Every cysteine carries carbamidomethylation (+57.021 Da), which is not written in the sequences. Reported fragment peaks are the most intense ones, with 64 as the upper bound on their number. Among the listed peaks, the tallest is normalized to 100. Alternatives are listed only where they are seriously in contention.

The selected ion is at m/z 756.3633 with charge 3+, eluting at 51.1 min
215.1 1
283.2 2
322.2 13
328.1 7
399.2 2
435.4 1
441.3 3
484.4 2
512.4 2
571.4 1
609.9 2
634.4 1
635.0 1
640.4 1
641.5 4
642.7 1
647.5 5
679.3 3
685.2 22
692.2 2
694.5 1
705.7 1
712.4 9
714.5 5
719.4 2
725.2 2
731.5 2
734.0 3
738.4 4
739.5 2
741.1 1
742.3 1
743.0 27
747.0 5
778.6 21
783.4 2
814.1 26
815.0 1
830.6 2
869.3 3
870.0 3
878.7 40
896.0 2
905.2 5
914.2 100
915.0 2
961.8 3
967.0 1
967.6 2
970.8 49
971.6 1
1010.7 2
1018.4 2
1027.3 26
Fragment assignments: y12 2+ (743.0); y13 2+ +A (778.6); y14 2+ +A (814.1); y15 2+ +E (878.7); y16 2+ +A (914.2); y16 3+ (609.9); y17 2+ +L (970.8); y17 3+ (647.5); y18 2+ +L (1027.3); y18 3+ (685.2); b3 +DVL (328.1); b4 +L (441.3); b5 +A (512.4); b6 +E (641.5); b7 +A (712.4); b8 +A (783.4); b18 2+ (1010.7); y12-H2O 2+ (734.0)
Plausible peptides: {"DVLLAEAAGCHYHVCHVSTK": "high"}
Formula: C97H151N29O30S2
Mass error: +2.5 ppm
Explained intensity: 81%
Cleavages seen: 8 of 19
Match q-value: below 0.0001
Species: Staphylococcus aureus
Stretches of unproven order: D1-V2, G9-S18, T19-K20

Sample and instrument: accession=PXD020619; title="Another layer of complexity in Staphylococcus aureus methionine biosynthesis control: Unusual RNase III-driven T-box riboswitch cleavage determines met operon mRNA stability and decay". Source species: Staphylococcus aureus subsp. aureus str. Newman. The sample: strain: Newman; material: cells; medium: chemically defined medium without methionine; treatment: methionine addition after methionine deprivation; dose: 10 mM methionine; time: 240 min after methionine addition; method: Orbitrap Elite, label-free. Enzyme used for proteolysis: trypsin. Note that fragmentation was by CID. Fragment m/z values are accurate only to about 0.5.